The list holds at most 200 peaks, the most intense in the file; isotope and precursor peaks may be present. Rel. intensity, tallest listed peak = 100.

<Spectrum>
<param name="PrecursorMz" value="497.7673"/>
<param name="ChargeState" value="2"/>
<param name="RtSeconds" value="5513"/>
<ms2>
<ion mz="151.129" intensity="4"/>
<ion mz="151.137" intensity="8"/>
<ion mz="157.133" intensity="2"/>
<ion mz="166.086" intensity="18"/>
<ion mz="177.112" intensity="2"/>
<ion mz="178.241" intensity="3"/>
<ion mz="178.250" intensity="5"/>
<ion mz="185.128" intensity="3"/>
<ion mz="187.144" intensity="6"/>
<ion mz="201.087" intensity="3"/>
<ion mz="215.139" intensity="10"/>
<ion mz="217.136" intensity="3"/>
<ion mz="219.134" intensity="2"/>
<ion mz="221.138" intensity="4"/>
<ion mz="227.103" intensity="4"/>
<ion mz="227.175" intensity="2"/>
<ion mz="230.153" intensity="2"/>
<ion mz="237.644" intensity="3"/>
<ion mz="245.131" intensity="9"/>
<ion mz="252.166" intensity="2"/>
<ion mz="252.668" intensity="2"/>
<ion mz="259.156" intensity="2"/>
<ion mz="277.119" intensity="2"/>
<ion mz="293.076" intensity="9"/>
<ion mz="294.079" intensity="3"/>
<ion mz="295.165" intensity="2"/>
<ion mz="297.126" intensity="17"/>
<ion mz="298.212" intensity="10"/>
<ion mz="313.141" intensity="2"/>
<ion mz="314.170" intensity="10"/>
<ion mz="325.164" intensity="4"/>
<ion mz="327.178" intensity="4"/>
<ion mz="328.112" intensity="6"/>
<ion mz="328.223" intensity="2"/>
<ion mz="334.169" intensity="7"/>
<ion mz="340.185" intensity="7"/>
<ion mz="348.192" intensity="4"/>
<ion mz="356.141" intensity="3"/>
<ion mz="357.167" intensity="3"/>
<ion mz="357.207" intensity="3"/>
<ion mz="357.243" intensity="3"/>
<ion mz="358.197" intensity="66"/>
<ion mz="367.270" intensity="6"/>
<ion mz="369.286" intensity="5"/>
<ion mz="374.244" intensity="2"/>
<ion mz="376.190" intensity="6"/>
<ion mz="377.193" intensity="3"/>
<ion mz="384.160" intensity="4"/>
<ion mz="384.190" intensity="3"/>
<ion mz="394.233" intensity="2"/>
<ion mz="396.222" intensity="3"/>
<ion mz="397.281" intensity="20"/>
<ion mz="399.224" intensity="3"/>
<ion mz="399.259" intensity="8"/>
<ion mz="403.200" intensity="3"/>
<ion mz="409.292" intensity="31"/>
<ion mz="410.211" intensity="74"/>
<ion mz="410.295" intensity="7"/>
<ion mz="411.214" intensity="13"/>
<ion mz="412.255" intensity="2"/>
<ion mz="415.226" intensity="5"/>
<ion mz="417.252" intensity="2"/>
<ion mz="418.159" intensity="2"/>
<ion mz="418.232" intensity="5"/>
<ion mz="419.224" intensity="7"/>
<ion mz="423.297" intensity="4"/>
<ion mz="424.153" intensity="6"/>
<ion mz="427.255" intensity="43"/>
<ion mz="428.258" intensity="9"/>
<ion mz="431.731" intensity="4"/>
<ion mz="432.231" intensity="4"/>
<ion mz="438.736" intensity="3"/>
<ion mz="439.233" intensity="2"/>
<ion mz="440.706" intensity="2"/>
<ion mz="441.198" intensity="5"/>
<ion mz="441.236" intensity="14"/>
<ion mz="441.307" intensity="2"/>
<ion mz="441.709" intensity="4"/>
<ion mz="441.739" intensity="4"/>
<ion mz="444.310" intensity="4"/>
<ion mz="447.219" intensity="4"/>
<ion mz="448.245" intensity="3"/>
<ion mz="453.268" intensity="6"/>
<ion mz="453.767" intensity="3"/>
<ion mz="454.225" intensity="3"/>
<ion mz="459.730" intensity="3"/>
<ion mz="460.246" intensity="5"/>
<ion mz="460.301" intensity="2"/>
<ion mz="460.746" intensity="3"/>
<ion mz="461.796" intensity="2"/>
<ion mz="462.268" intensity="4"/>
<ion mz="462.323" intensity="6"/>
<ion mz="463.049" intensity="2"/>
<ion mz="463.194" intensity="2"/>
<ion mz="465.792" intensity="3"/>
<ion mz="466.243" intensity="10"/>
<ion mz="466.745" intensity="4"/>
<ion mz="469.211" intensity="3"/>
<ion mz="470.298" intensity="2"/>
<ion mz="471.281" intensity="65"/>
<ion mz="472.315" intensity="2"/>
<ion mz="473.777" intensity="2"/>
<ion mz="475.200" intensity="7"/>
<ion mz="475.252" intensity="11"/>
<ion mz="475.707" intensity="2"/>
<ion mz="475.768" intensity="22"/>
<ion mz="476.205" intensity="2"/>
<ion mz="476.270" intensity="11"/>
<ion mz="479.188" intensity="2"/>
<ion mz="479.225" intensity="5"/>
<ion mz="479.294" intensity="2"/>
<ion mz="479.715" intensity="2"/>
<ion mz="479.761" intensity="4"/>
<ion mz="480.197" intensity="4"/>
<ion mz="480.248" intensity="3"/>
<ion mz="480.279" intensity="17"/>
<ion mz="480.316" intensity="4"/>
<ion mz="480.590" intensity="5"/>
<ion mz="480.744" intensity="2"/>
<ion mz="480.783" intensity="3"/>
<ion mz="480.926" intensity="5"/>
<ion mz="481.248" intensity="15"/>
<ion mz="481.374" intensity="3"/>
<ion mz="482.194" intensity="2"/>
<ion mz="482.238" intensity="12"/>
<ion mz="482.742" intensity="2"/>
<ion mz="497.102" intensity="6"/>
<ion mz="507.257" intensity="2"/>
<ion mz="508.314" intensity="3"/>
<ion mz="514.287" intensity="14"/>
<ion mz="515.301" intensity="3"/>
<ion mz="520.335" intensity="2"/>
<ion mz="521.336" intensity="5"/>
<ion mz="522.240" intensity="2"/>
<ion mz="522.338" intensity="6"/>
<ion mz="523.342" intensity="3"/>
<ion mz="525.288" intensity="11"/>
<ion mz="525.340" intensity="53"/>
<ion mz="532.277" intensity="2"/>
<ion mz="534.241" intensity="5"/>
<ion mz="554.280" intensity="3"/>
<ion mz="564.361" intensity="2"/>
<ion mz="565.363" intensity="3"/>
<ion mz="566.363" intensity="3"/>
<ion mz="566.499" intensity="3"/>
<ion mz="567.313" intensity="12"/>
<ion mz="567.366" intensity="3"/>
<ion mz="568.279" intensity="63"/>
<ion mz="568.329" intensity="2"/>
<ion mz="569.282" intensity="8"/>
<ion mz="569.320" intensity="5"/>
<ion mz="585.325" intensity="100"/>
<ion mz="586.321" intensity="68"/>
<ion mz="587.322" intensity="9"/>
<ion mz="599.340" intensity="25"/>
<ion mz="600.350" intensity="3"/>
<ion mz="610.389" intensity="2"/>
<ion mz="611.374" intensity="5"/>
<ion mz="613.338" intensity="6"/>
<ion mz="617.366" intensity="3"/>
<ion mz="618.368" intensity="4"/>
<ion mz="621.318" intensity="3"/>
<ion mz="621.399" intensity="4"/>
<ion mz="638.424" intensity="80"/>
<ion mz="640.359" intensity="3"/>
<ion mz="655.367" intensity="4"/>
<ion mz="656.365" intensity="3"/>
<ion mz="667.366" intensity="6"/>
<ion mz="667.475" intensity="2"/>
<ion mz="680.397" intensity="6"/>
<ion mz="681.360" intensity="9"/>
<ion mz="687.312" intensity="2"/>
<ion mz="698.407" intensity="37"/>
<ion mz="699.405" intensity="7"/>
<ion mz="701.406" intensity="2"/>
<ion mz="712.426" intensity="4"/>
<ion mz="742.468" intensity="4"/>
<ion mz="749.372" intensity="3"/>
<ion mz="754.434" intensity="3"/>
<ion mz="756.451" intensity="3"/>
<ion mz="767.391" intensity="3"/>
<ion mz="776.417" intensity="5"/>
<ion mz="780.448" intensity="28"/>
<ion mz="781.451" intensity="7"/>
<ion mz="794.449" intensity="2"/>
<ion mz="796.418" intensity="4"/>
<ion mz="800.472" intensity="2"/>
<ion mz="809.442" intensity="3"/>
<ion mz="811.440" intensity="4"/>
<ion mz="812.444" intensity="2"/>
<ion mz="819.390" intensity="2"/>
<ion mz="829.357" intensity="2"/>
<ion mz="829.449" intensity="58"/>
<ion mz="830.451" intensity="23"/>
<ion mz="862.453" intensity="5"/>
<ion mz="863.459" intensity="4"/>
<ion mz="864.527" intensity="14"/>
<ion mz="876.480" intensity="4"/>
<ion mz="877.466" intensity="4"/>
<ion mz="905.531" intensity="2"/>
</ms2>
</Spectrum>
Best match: AEIISALMF
Assignment confidence: firm, 99%
Mods: none
Calculated mass: 993.5205 Da
Bond coverage: 7 of 8
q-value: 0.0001
Marked peaks: y1 at 166.086, b2 at 201.087, y2 at 297.126, b3 at 314.170, a4 at 399.259, internal-SALM at 403.200, y3 at 410.211, y3 isotope at 411.214, b4 at 427.255, b4 isotope at 428.258, y4 at 481.248, b5 at 514.287, b6-18 at 567.313, y5 at 568.279, y5 isotope at 569.282, b6 at 585.325, b7-18 at 680.397, y6 at 681.360, b7 at 698.407, b7 isotope at 699.405, y7 at 794.449, b8-18 at 811.440, b8-18 isotope at 812.444, b8 at 829.449, b8 isotope at 830.451

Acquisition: The sample was prepared from Homo sapiens. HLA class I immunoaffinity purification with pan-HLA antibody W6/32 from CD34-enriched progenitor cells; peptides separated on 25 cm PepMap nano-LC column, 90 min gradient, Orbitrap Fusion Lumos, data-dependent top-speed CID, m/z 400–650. The sample: material: CD34-enriched hematopoietic progenitor cells from mobilized blood; clinical group: benign (no hematological malignancy); extract: HLA class I peptides (W6/32 immunoaffinity); method: nano-LC-MS/MS, Orbitrap Fusion Lumos, CID, positive. Keep in mind that nobody digested this sample with a protease before measuring it. The peptide ions were fragmented by CID.